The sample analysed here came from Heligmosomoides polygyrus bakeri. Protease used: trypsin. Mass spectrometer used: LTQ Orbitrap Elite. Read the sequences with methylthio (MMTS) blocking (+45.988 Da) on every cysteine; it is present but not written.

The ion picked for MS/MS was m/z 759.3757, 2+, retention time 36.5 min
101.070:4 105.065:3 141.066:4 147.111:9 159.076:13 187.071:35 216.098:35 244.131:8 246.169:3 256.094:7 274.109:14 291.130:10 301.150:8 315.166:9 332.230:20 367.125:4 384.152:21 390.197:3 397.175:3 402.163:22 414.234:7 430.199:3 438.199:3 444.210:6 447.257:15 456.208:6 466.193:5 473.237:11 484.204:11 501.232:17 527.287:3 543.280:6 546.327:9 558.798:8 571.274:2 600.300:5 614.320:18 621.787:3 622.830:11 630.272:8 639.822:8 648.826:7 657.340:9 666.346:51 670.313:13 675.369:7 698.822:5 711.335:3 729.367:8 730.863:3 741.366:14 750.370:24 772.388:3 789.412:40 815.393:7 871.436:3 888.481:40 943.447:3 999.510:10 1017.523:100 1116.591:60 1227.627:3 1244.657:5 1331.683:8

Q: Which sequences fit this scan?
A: GESQVEVNEVDGKK
Confidence: 99%

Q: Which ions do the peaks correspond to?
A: 101.070 immonium Q, 147.111 y1, 159.076 a2, 187.071 b2, 216.098 internal SQ, 256.094 b3-H2O, 301.150 internal DGK, 315.166 internal SQV, 332.230 y3, 384.152 b4-H2O, 402.163 b4, 444.210 internal ESQV, 447.257 y4, 473.237 a5, 484.204 b5-NH3, 501.232 b5, 546.327 y5, 558.798 y10 2+, 614.320 y11-NH3 2+, 622.830 y11 2+, 630.272 b6, 657.340 y12-H2O 2+, 666.346 y12 2+, 675.369 y6, 711.335 b7-H2O, 730.863 y13 2+, 750.370 prec-H2O 2+, 772.388 y7-NH3, 789.412 y7, 888.481 y8, 999.510 y9-H2O, 1017.523 y9, 1116.591 y10, 1227.627 y11-NH3, 1244.657 y11, 1331.683 y12

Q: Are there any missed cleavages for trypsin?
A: Missed cleavage count: 1; located after K13.

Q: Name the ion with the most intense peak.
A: At m/z 1017.523 the ion is y9, which denotes the last 9 residues (EVNEVDGKK), charge 1+.

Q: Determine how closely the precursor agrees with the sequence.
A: The theoretical m/z is 759.3757, which gives an error of 0.0 ppm.

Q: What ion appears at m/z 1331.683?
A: The peak at m/z 1331.683 is the ion y12, which here means the last 12 residues (SQVEVNEVDGKK), charge 1+.